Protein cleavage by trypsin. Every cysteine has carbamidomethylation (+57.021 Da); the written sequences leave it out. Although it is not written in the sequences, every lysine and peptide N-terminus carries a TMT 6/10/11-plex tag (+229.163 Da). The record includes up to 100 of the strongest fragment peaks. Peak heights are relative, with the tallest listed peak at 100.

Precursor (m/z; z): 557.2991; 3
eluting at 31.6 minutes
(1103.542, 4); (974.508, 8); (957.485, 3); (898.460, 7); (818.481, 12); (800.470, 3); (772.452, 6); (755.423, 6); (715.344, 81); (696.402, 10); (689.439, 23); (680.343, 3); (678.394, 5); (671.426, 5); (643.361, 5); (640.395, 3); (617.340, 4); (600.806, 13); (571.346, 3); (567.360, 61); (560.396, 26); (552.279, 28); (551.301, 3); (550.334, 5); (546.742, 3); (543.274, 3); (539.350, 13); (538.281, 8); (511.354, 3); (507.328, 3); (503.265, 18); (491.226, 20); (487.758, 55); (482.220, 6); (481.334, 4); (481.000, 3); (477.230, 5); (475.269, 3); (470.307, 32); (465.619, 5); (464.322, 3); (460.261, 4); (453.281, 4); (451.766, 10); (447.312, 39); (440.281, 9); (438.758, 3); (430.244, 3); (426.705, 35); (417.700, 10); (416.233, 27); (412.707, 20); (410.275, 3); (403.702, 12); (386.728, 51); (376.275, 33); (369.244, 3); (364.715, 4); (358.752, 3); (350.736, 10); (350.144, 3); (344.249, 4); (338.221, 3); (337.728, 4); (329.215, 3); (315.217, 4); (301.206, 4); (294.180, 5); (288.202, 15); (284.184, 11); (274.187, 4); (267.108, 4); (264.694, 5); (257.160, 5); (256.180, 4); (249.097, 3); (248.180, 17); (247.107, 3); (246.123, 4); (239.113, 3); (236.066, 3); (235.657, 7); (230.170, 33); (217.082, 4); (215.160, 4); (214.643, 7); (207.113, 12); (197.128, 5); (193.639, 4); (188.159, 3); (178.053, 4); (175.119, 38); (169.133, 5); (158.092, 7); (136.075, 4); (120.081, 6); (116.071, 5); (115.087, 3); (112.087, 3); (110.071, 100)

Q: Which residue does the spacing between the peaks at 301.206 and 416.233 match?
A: The difference is 115.027, which corresponds to aspartate (D), residue mass 115.027.

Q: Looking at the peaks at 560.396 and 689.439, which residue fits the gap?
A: The gap is 129.043, which matches glutamate (E), residue mass 129.043.

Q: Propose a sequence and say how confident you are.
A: ADSPDHEELAK, 0.99

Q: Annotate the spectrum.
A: {"y1": 376.275, "y2": 447.312, "y3": 560.396, "y4": 689.439, "y5": 818.481, "b1": 301.206, "b2": 416.233, "b3": 503.265, "b5": 715.344, "b6++": 426.705, "b7++": 491.226, "y4-H2O": 671.426, "y5-H2O": 800.470, "b6-H2O++": 417.700, "b7-H2O++": 482.220, "b8-H2O++": 546.742, "a3": 475.269, "internal PDH": 350.144, "imm H": 110.071, "whole tag": 230.170}
Looks chimeric with: RAVTDSDEPPVVR/3 at m/z 557.31, with y1 175.119, y2 274.187, y4 470.307, y5 567.360, y6 696.402, b5 772.452, y8 898.460, b7 974.508